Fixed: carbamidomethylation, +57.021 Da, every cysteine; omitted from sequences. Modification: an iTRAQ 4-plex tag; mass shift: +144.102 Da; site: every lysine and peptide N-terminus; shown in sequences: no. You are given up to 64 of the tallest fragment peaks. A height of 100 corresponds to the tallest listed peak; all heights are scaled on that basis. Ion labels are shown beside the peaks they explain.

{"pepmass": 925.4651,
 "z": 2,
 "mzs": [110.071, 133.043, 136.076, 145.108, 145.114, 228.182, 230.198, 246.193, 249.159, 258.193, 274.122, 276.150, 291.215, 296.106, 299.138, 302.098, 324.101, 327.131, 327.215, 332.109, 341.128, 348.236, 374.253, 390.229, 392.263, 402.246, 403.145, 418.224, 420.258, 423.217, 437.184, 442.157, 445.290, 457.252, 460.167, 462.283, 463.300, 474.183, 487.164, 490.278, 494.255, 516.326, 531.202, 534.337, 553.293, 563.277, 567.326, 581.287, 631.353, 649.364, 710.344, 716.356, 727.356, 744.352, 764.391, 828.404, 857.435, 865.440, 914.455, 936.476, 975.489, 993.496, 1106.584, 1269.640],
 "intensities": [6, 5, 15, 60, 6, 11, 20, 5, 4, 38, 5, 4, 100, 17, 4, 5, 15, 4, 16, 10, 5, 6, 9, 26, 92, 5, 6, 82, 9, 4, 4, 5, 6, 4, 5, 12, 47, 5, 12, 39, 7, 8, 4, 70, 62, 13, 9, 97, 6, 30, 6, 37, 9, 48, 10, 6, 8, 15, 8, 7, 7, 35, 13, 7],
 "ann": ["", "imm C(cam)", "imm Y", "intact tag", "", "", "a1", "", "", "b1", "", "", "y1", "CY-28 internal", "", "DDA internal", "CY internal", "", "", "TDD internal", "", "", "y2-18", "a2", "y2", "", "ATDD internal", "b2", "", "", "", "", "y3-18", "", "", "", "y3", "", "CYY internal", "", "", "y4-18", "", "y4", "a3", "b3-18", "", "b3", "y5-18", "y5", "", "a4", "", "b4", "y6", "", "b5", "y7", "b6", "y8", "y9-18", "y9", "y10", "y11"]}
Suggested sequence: LCYYIGATDDAATK
ID confidence: confident
Alternatives: none close
PTMs: only the fixed ones
Chemical formula: C76[13C]6H128N18[15N]2O26S
Precursor error: -0.8 ppm
Intensity explained: 83%
Bonds covered: 13 of 13
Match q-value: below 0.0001
Protein match: Mesencephalic astrocyte-derived neurotrophic factor (Manf, Q9CXI5)
Protein's organism: Mus musculus
Observed mass: 1848.916 Da

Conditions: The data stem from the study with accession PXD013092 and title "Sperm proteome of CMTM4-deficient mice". Biological source: Mus musculus. Sample conditions: material: sperm; itraq mix: Cmtm4 knockout and wild type. The protein sample was treated with trypsin for digestion. Mass spectrometer: Q Exactive.